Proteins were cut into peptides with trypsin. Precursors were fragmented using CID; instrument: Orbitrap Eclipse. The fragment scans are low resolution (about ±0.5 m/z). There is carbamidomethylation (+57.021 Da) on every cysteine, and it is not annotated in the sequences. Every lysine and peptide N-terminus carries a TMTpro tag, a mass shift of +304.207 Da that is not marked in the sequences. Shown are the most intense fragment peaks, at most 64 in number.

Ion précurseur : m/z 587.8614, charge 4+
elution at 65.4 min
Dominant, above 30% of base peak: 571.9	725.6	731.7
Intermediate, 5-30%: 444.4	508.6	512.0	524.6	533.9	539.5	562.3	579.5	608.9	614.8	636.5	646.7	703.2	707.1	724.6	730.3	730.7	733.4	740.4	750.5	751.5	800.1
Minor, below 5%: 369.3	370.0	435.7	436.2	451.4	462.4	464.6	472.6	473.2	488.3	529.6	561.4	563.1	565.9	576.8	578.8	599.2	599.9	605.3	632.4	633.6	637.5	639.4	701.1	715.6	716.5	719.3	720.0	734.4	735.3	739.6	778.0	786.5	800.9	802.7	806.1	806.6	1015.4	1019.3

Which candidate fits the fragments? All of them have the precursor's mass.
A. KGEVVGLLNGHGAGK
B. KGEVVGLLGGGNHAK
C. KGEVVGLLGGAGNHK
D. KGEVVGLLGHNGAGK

KGEVVGLLGHNGAGK, labeled D.

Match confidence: 99%
Explained peaks: 731.7 = b9(2+) | 571.9 = b11(3+) | 533.9 = b10(3+) | 579.5 = y3 | 614.8 = y10(2+) or b13(3+) | 508.6 = y2 | 636.5 = y4 | 703.2 = b8(2+) | 646.7 = b7(2+) | 750.5 = y5 | 512.0 = b4(2+) | 800.1 = b10(2+) | 751.5 = y5 13C | 451.4 = y1 | 637.5 = y4 13C | 806.6 = y14(2+) | 529.6 = y8(2+)